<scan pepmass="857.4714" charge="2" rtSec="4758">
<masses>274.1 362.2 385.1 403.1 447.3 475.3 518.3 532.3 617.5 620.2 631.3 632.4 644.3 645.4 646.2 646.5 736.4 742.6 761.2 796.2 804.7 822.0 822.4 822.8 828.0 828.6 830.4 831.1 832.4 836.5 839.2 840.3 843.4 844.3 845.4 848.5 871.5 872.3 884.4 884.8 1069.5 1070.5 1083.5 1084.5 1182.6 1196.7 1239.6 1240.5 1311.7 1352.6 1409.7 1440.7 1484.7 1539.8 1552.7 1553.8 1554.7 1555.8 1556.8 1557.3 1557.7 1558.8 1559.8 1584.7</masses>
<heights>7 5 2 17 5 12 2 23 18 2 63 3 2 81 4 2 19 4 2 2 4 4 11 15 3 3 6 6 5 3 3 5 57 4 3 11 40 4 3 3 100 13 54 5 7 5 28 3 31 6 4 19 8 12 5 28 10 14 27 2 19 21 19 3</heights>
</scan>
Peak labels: 274.1 is y2 | 362.2 is b1 | 385.1 is y3-H2O | 403.1 is y3 | 447.3 is a2 | 475.3 is b2 | 518.3 is y4 | 532.3 is b3 | 617.5 is a4 | 631.3 is y5 | 632.4 is y5 iso1 | 645.4 is b4 | 742.6 is b5 | 843.4 is y7 | 844.3 is y7 iso1 | 848.5 is parent-H2O++ | 871.5 is b6 | 1069.5 is y9 | 1070.5 is y9 iso1 | 1083.5 is b8 | 1084.5 is b8 iso1 | 1182.6 is y10 | 1196.7 is b9 | 1239.6 is y11 | 1240.5 is y11 iso1 | 1311.7 is b10 | 1352.6 is y12 | 1440.7 is b11 | 1539.8 is b12
Sequence: [TMTpro]-GLGLPEPDLDEVR
Estimated confidence: near certain, 99%
Elemental formula: C69[13C]7H125N17[15N]2O25; Calculated mass: 1712.9270 Da; Explained intensity: 70%; Bonds covered: 11 of 12; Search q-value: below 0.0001; Protein match: aminodeoxychorismate lyase (KY5_1331c, A0A291Q3R9); Residues: 57-69; Taxon: Streptomyces formicae; Measured neutral mass: 1712.928 Da; Residues the ladder does not order: P7-D8

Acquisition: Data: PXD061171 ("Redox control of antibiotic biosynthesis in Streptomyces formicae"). The sample analysed here came from Streptomyces formicae. Protein digestion was performed with trypsin. Note that the data were acquired on Orbitrap Eclipse with CID fragmentation. Low-resolution MS/MS; allow 0.5 m/z on fragment masses.